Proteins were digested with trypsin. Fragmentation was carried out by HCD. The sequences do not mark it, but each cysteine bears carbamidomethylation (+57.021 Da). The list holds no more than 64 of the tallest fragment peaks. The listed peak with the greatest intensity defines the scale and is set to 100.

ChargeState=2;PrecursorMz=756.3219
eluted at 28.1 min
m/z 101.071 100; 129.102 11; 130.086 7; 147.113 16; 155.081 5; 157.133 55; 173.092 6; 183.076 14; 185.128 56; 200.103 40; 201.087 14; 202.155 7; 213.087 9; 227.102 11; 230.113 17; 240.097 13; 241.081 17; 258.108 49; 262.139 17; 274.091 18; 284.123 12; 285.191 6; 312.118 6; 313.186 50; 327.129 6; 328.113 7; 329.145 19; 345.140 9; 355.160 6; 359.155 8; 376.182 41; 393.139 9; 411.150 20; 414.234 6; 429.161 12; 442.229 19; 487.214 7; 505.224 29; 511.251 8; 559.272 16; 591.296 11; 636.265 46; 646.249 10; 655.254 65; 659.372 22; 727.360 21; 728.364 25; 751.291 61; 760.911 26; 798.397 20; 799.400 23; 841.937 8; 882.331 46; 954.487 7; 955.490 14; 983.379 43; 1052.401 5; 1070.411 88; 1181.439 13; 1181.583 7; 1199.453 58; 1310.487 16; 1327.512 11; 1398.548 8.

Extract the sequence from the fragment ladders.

Precursor (2+) at m/z 756.3219: neutral mass 1510.629 Da.

y ions in order from the C-terminus, measured from water plus a proton (19.018):
y1 147.113: +128.095 = K
y2 262.139: +115.026 = D
y3 376.182: +114.043 = N
y4 505.224: +129.042 = E
y5 636.265: +131.041 = M
y6 751.291: +115.026 = D
y7 882.331: +131.040 = M
y8 983.379: +101.048 = T
y9 1070.411: +87.032 = S
y10 1199.453: +129.042 = E
y11 1327.512: +128.059 = Q
y12 1398.548: +71.036 = A
MH+ exceeds the last y ion by 113.09, corresponding to L/I

b series, N-terminal residue first, counted from a proton (1.007):
b2 185.128: +184.121 = a gap consistent with A + L/I
b3 313.186: +128.058 = Q
b4 442.229: +129.043 = E

LAQESTMDMENDK, calculated mass 1510.628 Da, is the peptide that was matched. The mass differences alone cannot distinguish L from I.

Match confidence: 0.99
Interpreted peaks: 101.071 imm. Q | 129.102 y1-H2O+ | 130.086 y1-NH3+ | 147.113 y1+ | 157.133 a2+ | 185.128 b2+ | 200.103 int(AQ) | 230.113 int(QE-CO) | 240.097 int(QE-H2O) | 258.108 int(QE) | 262.139 y2+ | 285.191 a3+ | 313.186 b3+ | 327.129 int(QES-H2O) | 329.145 int(AQE) | 345.140 int(QES) | 359.155 y3-NH3+ | 376.182 y3+ | 414.234 a4+ | 442.229 b4+ | 487.214 y4-H2O+ | 505.224 y4+ | 511.251 b5-H2O+ | 636.265 y5+ | 655.254 y11-H2O++ | 751.291 y6+ | 882.331 y7+ | 983.379 y8+ | 1052.401 y9-H2O+ | 1070.411 y9+ | 1181.439 y10-H2O+ | 1199.453 y10+ | 1310.487 y11-NH3+ | 1327.512 y11+ | 1398.548 y12+